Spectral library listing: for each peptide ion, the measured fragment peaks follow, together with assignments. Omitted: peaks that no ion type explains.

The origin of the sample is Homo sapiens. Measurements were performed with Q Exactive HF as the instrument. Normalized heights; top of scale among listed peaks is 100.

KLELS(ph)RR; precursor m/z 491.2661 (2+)
442.277|100% (parent-H3PO4++)
175.119|17% (y1+)
642.368|10% (y5-H3PO4+)
378.230|8% (y6-H3PO4++)
755.453|6% (y6-H3PO4+)
112.087|5% (Imm-R-NH3)
709.436|5% (b6-H3PO4+)
321.688|4% (y5-H3PO4++)
513.326|4% (y4-H3PO4+)
101.108|3% (a1+)
371.229|2% (b3+)
157.108|2% (y1-H2O+)
225.160|2% (b2-NH3+)
242.186|2% (b2+)
224.176|2% (b2-H2O+)
158.092|1% (y1-NH3+)
611.303|1% (y4+)
P(correct): 99%

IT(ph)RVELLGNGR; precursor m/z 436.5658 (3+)
403.907|100% (parent-H3PO4+++)
291.180|81% (b5-H3PO4++)
629.362|67% (y6+)
581.352|39% (b5-H3PO4+)
315.185|33% (y6++)
175.119|26% (y1+)
346.185|26% (y3+)
518.306|25% (b10-H3PO4++)
102.055|16% (Imm-E)
112.087|16% (Imm-R-NH3)
232.148|14% (y2+)
371.208|14% (y7-NH3++)
679.329|11% (b5+)
157.108|10% (y1-H2O+)
396.709|9% (b6++)
P(correct): 98%